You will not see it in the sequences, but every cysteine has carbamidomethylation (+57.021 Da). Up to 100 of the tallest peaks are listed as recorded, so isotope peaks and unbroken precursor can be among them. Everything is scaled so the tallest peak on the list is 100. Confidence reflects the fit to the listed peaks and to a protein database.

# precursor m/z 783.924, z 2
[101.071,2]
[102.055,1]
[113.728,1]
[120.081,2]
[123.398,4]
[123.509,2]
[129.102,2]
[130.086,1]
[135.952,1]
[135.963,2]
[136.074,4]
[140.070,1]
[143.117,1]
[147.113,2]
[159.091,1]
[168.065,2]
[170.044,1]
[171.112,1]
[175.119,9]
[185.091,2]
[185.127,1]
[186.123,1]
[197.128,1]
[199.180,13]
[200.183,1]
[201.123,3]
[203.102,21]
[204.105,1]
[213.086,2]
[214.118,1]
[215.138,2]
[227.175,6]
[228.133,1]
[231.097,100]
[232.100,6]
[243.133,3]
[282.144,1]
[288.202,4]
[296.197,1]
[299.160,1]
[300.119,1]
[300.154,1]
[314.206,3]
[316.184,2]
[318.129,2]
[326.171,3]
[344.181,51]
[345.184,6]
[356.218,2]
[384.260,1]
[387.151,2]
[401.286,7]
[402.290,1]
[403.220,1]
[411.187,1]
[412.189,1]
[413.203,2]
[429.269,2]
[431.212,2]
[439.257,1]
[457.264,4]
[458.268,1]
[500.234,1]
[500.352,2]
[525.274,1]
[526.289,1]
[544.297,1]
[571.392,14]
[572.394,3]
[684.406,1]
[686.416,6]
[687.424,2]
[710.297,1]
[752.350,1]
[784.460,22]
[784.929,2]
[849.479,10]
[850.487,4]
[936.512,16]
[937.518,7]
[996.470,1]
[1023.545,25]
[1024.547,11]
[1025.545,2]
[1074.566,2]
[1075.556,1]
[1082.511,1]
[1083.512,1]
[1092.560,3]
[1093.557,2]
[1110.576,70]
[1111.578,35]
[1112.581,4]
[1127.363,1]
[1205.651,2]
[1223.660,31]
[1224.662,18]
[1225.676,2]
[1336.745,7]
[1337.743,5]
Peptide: TEIISSSYDAVIIR - 0.99
Calculated monoisotopic mass: 1565.8301 Da
Matched intensity: 87%
Cleavages seen: 12 of 13
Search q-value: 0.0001
Protein match: Anaphase-promoting complex subunit 4 WD40 domain-containing protein (AXG93_4448s1090, A0A176VCS9)
Measured neutral mass: 1565.833 Da
Peak identities:
102.055 → imm E
136.074 → imm Y
143.117 → int. AV-CO
171.112 → int. AV
175.119 → y1
199.180 → int. II-CO
200.183 → int. II-CO isotope
201.123 → int. IS
203.102 → a2
204.105 → a2 isotope
213.086 → b2-H2O
215.138 → int. EI-CO
227.175 → int. II
231.097 → b2
232.100 → b2 isotope
243.133 → int. EI
288.202 → y2
296.197 → int. IIS-H2O
314.206 → int. IIS
316.184 → a3
326.171 → b3-H2O
344.181 → b3
345.184 → b3 isotope
356.218 → int. EII
384.260 → y3-NH3
401.286 → y3
402.290 → y3 isotope
429.269 → a4
439.257 → b4-H2O
457.264 → b4
458.268 → b4 isotope
500.352 → y4
526.289 → b5-H2O
544.297 → b5
571.392 → y5
572.394 → y5 isotope
686.416 → y6
687.424 → y6 isotope
849.479 → y7
850.487 → y7 isotope
936.512 → y8
937.518 → y8 isotope
1023.545 → y9
1024.547 → y9 isotope
1025.545 → y9 2nd isotope
1092.560 → y10-H2O
1093.557 → y10-H2O isotope
1110.576 → y10
1111.578 → y10 isotope
1112.581 → y10 2nd isotope
1205.651 → y11-H2O
1223.660 → y11
1224.662 → y11 isotope
1225.676 → y11 2nd isotope
1336.745 → y12
1337.743 → y12 isotope

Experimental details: The sample originates from Marchantia polymorpha. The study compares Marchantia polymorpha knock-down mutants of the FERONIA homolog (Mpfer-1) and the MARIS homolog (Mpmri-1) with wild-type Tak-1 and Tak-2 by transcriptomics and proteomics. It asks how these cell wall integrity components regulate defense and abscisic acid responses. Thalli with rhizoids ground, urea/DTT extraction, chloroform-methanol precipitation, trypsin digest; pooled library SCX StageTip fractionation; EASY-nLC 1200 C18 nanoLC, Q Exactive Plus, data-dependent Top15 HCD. Sample conditions: run type: fraction series; material: thallus with rhizoids; pooled conditions: Tak-1, Tak-2, Mpfer-1, Mpmri-1; extract: strong cation exchange fractionation; fraction: SCX fraction 5. Peptides were generated by digestion with trypsin. Fragmentation: HCD; instrument: Q Exactive Plus.